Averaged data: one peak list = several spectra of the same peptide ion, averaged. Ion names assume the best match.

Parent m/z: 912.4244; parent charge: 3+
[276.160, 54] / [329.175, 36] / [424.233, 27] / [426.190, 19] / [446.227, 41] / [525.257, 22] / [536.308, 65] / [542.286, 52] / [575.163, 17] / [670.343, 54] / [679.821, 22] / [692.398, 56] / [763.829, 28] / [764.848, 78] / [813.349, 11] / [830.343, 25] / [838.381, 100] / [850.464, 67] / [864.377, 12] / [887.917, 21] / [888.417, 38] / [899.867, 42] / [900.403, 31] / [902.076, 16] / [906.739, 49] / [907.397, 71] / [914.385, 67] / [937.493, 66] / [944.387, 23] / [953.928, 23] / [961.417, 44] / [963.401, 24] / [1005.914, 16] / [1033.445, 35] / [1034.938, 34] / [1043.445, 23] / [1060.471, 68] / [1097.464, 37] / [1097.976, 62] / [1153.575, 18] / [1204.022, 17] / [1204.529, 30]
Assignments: 276.160 [y2 +TR], 536.308 [y4 +LF], 692.398 [y6 +GV], 850.464 [y8 +GT], 937.493 [y9 +S], 1153.575 [y11 +N[Deamidated]T], 764.848 [y15++], 838.381 [y16++ +F], 887.917 [y17++ +V], 1033.445 [y19++ +C[Carbamidomethyl]M], 1097.464 [y20++ +Q], 1204.022 [y22++ +NV], 329.175 [b4], 542.286 [b6 +NV], 670.343 [b7 +Q], 961.417 [b9 +C[Carbamidomethyl]M], 1060.471 [b10 +V], 426.190 [b5-NH3], 525.257 [b6-NH3], 813.349 [b8-NH3], 944.387 [b9-NH3], 1043.445 [b10-NH3], 906.739 [parent-NH3+++], 888.417 [y17++ M+1], 1097.976 [y20++ M+1], 1204.529 [y22++ M+1]
Peptide candidates:
1) GTAVNVQC[Carbamidomethyl]MVFGNM[Oxidation]GN[Deamidated]TSGTGVLFTR | 50%
2) GTAVNVQC[Carbamidomethyl]MVFGN[Deamidated]M[Oxidation]GNTSGTGVLFTR | 35%

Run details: The sample was obtained from Zea mays. Peptide fragmentation: CID.